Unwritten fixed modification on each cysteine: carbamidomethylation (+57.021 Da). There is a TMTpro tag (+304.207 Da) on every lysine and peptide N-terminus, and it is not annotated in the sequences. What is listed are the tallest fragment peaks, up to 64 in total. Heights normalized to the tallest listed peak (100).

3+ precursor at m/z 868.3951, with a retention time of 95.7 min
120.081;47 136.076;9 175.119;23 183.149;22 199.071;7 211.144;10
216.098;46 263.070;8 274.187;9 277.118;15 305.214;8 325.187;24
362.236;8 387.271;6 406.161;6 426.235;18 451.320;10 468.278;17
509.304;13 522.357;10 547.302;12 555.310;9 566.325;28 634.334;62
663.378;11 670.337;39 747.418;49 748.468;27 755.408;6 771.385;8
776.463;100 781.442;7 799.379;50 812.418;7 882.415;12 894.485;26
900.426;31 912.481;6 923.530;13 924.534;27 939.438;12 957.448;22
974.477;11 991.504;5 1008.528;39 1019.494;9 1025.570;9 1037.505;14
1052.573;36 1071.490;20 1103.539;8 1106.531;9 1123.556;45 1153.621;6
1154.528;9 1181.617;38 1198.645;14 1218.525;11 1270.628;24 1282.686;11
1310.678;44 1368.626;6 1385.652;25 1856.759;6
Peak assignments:
mz,ion
634.334,y5
799.379,b4
747.418,y6
120.081,immonium F
1123.556,y9
670.337,b3
1008.528,y8
900.426,b5
894.485,y7
1385.652,y11
1270.628,y10
175.119,y1
957.448,b6
1071.490,b7
468.278,b1
547.302,y4
939.438,b6-18
882.415,b5-18
1218.525,b8
1154.528,b8-64
1106.531,y9-17
136.076,immonium Y
555.310,b2
274.187,y2
771.385,a4
305.214,tag ion
263.070,int(M(ox)D)
387.271,y3
1856.759,b13
1368.626,y11-17
991.504,y8-17
Peptide candidates:
  YSDETGNM(ox)DFDNFISCLVR (confident, 99%)
Bond coverage: 18 of 18
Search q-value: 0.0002
Neutral mass: 2602.163 Da

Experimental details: Organism(s): Rattus norvegicus. The sample: material: hippocampus; time: aged (70 weeks old at start); tmt mix: ethanol gavage and water gavage rats; fraction: 23. Protein cleavage by trypsin. Instrument for these spectra: Q Exactive HF.